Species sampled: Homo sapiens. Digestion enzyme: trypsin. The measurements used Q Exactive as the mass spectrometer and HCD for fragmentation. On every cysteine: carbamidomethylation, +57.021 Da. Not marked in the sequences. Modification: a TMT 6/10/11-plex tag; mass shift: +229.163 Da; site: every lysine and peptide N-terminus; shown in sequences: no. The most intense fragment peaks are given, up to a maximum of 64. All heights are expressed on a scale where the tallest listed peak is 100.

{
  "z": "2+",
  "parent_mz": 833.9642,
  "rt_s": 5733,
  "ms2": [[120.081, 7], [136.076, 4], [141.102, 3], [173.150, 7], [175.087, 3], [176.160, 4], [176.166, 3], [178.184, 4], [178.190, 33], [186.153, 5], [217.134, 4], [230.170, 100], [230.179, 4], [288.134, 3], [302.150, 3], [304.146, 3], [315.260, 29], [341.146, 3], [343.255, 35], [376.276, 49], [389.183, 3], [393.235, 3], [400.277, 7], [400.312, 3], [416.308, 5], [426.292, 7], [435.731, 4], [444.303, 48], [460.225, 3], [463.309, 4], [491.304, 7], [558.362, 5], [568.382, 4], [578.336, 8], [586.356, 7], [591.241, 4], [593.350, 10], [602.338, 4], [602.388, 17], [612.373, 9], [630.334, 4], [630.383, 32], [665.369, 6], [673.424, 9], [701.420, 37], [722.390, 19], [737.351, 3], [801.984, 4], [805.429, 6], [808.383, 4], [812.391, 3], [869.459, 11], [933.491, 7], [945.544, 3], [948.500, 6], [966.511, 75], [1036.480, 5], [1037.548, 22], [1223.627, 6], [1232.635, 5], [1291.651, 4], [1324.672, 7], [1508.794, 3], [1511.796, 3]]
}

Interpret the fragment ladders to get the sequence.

Since the precursor at m/z 833.9642 has charge 2+, its neutral mass is 1665.914 Da.

Reading from the C-terminal end, the y series starts at water plus a proton (19.018):
y1 376.276: +357.258 = K(+229.16)
y2 491.304: +115.028 = D
y3 578.336: +87.032 = S
y4 665.369: +87.033 = S
y5 722.390: +57.021 = G
y6 869.459: +147.069 = F
y7 966.511: +97.052 = P
y8 1037.548: +71.037 = A
y9 1223.627: +186.079 = W
y10 1324.672: +101.045 = T
End of the y ladder to MH+: 342.25 = L/I with the terminal +229.16

The b-ion series, read from the N-terminus, with a start of 1.007 (one proton):
b1 343.255: +342.248 = L/I with the terminal +229.16
b2 444.303: +101.048 = T
b3 630.383: +186.080 = W
b4 701.420: +71.037 = A
b6 945.544: +244.124 = perhaps F + P, or L/I + M (order unknown)
b ion 1291.651: +346.107 = perhaps C(+57.02) + W (order unknown)
From the last b ion up to MH+ less water: 357.26 = K(+229.16)

Answer: the peptide is ITWAPFGSSDK, with calculated mass 1665.913 Da. These steps cannot tell L from I.

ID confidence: 0.99
Marked peaks:
120.081	immonium F
230.170	cleaved tag
288.134	internal TW
302.150	internal PFG
315.260	a1
343.255	b1
376.276	y1
389.183	internal PFGS
416.308	a2
426.292	b2-H2O
444.303	b2
491.304	y2
578.336	y3
591.241	internal PFGSSD
602.388	a3
612.373	b3-H2O
630.383	b3
665.369	y4
673.424	a4
701.420	b4
722.390	y5
869.459	y6
945.544	b6
948.500	y7-H2O
966.511	y7
1037.548	y8
1223.627	y9
1291.651	b10
1324.672	y10